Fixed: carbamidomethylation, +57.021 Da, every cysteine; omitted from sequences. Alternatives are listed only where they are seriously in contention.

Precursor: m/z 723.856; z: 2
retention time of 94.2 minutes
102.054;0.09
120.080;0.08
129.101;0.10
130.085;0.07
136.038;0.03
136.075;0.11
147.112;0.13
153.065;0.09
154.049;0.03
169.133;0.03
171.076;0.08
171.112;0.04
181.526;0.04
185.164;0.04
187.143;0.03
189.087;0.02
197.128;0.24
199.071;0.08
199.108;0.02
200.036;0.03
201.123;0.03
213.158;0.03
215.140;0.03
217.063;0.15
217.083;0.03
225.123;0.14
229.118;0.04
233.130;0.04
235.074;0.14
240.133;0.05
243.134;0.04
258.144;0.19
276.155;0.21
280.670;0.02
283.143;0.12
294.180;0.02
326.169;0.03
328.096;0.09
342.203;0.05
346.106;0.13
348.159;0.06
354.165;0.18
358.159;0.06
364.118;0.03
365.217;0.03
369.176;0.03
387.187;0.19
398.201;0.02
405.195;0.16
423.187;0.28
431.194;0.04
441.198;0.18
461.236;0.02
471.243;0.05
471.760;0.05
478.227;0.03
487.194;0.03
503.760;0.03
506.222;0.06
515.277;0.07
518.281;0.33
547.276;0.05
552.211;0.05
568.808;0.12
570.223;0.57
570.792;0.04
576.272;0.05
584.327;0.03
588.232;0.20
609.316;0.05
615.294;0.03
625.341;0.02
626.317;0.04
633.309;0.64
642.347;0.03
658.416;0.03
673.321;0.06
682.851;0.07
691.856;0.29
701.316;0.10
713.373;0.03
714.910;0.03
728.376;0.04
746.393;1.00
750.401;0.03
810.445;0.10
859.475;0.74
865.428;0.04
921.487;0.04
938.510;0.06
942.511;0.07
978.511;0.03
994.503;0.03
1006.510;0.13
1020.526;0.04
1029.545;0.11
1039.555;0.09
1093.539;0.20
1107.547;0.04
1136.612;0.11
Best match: (-17.03)-QLESM(+15.99)ILDLEEK
ID confidence: very strong, 99%
PTMs: cyclisation to pyroglutamate on the N-terminus and oxidation on M5
Chemical formula: C62H103N13O24S
Theoretical neutral mass: 1445.6960 Da
Bonds covered: 10 of 11
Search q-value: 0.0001
Neutral mass: 1445.697 Da
Order not shown by the fragments: Q1-L2
Assigned peaks: imm. E 102.054, y1-18 129.101, y1-17 130.085, y1 147.112, int ES-28 189.087, a2 197.128, int ES-18 199.071, int LD-28 201.123, int LE-28 215.140, int SM(+15.99)-18 217.063, int ES 217.083, b2 225.123, int LD 229.118, int SM(+15.99) 235.074, int LE 243.134, y2-18 258.144, y2 276.155, a3 326.169, int ILD 342.203, int ESM(+15.99)-18 346.106, int SM(+15.99)I 348.159, b3 354.165, int DLE 358.159, int ESM(+15.99) 364.118, y3-18 387.187, y3 405.195, b4-18 423.187, b4 441.198, int LDLE 471.243, y8-64(2+) 471.760, y8(2+) 503.760, y9-64(2+) 515.277, y4 518.281, y9(2+) 547.276, b5-18 570.223, b5 588.232, y5-18 615.294, y5 633.309, a6 673.321, prec-64(2+) 691.856, b6 701.316, y6-18 728.376, y6 746.393, b7-64 750.401, y7 859.475, b8-64 865.428, y8-64 942.511, b9-64 978.511, y8 1006.510, y9-64 1029.545, y9 1093.539, b10-64 1107.547

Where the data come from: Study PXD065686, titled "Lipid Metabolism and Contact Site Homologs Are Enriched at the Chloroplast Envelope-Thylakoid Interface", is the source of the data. Sample: Lathyrus oleraceus. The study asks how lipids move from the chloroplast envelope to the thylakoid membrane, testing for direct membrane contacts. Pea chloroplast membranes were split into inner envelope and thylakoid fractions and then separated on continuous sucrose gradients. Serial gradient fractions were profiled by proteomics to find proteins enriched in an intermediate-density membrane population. The peptides come from proteins digested with trypsin. Instrument | Orbitrap Eclipse.